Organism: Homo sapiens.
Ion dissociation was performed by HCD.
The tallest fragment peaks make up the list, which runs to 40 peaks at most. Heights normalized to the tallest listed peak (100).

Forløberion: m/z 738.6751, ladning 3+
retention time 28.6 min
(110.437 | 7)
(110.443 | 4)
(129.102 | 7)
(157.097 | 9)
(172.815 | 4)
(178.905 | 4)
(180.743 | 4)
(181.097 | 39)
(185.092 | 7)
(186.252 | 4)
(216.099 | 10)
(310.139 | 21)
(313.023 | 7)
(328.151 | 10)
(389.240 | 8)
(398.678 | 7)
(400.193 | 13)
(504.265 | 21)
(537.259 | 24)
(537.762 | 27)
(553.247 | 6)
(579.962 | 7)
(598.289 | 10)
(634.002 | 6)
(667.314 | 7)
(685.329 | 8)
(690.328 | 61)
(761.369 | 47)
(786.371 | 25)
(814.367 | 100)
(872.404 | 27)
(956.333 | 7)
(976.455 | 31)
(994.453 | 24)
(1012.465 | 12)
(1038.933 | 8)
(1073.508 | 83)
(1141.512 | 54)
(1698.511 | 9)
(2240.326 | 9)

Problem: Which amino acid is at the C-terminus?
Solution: K, lysine.

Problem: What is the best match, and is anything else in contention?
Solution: RNEPTSEPTEPSQAGEDLEK
Chance of being right: 0.99

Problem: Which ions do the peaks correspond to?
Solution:
129.102 → y1-H2O
157.097 → int PS-CO
185.092 → int PS
216.099 → int SQ
310.139 → int EPT-H2O
328.151 → int EPT
389.240 → y3
398.678 → b7-H2O(2+)
400.193 → b3
504.265 → y4
537.259 → y10(2+)
537.762 → y10(2+) isotope
598.289 → b5
667.314 → b6-H2O
685.329 → b6
690.328 → y6
761.369 → y7
786.371 → a7
814.367 → b7
872.404 → y8-NH3
976.455 → y9
994.453 → b9-H2O
1012.465 → b9
1073.508 → y10
1141.512 → b10

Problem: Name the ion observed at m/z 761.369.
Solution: Assignment for m/z 761.369: y7, i.e. the last 7 residues (AGEDLEK), charge 1+.

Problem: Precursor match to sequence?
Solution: The m/z calculates to 738.6767, so the error is -2.2 ppm.